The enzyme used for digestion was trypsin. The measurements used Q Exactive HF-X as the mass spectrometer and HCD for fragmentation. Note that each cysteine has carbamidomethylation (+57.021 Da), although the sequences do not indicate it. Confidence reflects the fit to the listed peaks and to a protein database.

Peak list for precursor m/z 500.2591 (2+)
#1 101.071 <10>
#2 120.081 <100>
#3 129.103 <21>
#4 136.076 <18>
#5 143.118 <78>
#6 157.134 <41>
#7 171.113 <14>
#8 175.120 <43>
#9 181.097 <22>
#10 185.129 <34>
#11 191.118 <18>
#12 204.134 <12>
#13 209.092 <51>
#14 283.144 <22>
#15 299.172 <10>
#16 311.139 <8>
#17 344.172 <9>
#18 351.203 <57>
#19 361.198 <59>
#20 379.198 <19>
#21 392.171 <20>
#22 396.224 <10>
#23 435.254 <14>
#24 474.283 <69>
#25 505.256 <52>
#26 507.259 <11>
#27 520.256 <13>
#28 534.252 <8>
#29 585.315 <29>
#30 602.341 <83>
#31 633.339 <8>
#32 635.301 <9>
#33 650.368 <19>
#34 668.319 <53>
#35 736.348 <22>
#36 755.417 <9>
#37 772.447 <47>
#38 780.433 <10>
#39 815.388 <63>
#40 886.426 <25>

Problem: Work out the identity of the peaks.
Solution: 120.081 immonium F; 136.076 immonium Y; 157.134 a2; 175.120 y1; 185.129 b2; 392.171 y3; 505.256 y4; 668.319 y5; 815.388 y6; 886.426 y7

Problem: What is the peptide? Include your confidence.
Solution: LAFYLCGR 0.99

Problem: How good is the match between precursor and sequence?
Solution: The calculated m/z is 500.2577, so the error is +2.9 ppm.

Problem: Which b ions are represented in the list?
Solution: b2.

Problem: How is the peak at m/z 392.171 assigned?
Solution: Assignment for m/z 392.171: y3, i.e. the last 3 residues (CGR), charge 1+.

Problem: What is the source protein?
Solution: ARF GTPase-activating protein GIT1 (Git1, Q68FF6), residues 230 to 237; the same sequence is also encoded elsewhere (other genes: 1).